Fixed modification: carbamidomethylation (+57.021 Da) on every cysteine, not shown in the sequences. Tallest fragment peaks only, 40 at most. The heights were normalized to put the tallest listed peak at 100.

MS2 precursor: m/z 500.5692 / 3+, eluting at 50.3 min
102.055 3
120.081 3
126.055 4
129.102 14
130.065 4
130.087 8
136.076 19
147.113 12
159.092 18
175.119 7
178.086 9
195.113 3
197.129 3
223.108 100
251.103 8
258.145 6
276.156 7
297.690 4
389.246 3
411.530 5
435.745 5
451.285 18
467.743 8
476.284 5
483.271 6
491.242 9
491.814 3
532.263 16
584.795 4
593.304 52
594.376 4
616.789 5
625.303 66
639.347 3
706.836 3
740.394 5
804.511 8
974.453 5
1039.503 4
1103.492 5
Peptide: SYWEM[Oxidation]RGNALEK, probability 0.99
PTMs: oxidation on M5
Molecular formula: C65H98N18O21S
Error: -1.1 ppm
Bond coverage: 6 of 11
Precursor neutral mass: 1498.686 Da
Ions assigned: [(102.055, "imm(E)"), (129.102, "y1-H2O+"), (130.087, "y1-NH3+"), (136.076, "imm(Y)"), (147.113, "y1+"), (159.092, "imm(W)"), (223.108, "a2+"), (251.103, "b2+"), (258.145, "y2-H2O+"), (276.156, "y2+"), (435.745, "y8-CH4SO++"), (467.743, "y8++"), (532.263, "y9++"), (593.304, "y10-CH4SO++"), (616.789, "y10-NH3++"), (625.303, "y10++"), (706.836, "y11++")]

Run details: The sample was prepared from Homo sapiens. Experimental condition: material: cultured breast cancer cells; fraction: 01. Proteins were proteolysed with trypsin. The method of fragmentation was HCD.